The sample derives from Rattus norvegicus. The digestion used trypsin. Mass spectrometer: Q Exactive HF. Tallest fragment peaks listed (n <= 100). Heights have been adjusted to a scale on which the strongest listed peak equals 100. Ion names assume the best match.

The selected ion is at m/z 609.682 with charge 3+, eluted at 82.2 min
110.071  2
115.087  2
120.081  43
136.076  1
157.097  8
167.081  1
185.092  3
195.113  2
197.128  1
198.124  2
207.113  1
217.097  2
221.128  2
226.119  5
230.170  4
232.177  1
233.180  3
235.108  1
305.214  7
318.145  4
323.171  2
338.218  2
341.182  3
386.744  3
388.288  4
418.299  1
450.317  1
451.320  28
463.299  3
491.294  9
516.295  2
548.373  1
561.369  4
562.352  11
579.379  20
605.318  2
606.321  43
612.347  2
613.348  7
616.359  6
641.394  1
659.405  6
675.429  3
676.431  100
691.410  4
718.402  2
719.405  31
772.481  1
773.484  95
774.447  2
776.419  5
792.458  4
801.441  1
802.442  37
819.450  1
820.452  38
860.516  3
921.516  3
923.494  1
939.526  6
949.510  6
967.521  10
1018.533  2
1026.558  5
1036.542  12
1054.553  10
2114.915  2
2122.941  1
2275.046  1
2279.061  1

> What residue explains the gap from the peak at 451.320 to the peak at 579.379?
The distance between the peaks is 128.059, which fits the residue mass of glutamine (Q), 128.059.

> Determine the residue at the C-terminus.
That is lysine (K).

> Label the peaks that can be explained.
451.32 [y1+ +K(tmtpro)], 579.38 [y2+ +Q], 676.43 [y3+ +P], 773.48 [y4+ +P], 860.52 [y5+ +S], 491.29 [b1+ +(tmtpro)-W], 606.32 [b2+ +D], 719.41 [b3+ +L], 820.45 [b4+ +T], 967.52 [b5+ +F], 1054.55 [b6+ +S], 561.37 [y2-H2O+], 562.35 [y2-NH3+], 659.41 [y3-NH3+], 802.44 [b4-H2O+], 949.51 [b5-H2O+], 1036.54 [b6-H2O+], 463.30 [a1+], 691.41 [a3+], 792.46 [a4+], 939.53 [a5+], 1026.56 [a6+], 157.10 [int(SP-CO)], 167.08 [int(SP-H2O)], 185.09 [int(SP)], 195.11 [int(PP)], 198.12 [int(PQ-CO)], 207.11 [int(FS-CO)], 217.10 [int(FS-H2O)], 226.12 [int(PQ)], 235.11 [int(FS)], 323.17 [int(PPQ)], 120.08 [Imm-F], 305.21 [tag ion]

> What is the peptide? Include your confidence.
* (tmtpro)-WDLTFSPPQK(tmtpro) - 99%

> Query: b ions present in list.
b1, b2, b3, b4, b5 and b6.